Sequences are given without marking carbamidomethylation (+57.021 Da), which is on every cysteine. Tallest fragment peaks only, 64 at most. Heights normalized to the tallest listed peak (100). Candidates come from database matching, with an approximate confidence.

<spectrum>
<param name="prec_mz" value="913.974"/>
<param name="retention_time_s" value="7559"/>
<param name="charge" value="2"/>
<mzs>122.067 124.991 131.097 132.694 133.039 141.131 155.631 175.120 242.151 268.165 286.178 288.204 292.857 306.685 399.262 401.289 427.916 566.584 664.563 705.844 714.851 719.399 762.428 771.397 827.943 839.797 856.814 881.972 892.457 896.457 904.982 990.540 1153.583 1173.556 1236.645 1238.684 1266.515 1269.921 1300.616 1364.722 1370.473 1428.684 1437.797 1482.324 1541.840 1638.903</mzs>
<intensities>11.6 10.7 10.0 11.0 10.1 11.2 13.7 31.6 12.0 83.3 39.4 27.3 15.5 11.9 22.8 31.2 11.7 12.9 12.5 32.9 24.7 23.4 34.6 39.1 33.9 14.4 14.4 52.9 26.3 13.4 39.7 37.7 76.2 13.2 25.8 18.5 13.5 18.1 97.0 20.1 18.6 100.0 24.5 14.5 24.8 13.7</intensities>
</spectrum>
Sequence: ATLLQM(ox)YK(succ)DM(ox)VIIR - almost certain
Formula: C80H135N19O25S2
Monoisotopic mass: 1825.9318 Da
Explained intensity: 61%
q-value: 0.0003
Protein: Pyruvate dehydrogenase E1 component subunit alpha, mitochondrial (PDA1, P16387)
Residues: 79-92
Neutral mass: 1825.933 Da
Fragment assignments: 175.120 [y1], 242.151 [internal LQ], 268.165 [b3-H2O], 286.178 [b3], 288.204 [y2], 399.262 [b4], 401.289 [y3], 705.844 [y10-H2O(2+)], 714.851 [y10(2+)], 762.428 [y6], 771.397 [y11(2+)], 827.943 [y12(2+)], 904.982 [precursor-H2O(2+)], 990.540 [y7], 1153.583 [y8], 1300.616 [y9], 1428.684 [y10]

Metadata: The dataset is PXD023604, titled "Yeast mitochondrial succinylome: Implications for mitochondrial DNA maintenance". Source organism: Saccharomyces cerevisiae. Mitoplast proteins acetone-precipitated, reduced, alkylated, trypsin-digested, oxidised with H2O2, C18 SPE; 5% kept for protein background, 95% enriched with anti-succinyllysine antibody resin; LC-MS/MS on LTQ Orbitrap Elite. Conditions of this sample: material: mitochondria (mitoplasts); genotype: wild type; extract: anti-succinyllysine enrichment. Proteolysis: trypsin. These are HCD spectra acquired on LTQ Orbitrap Elite.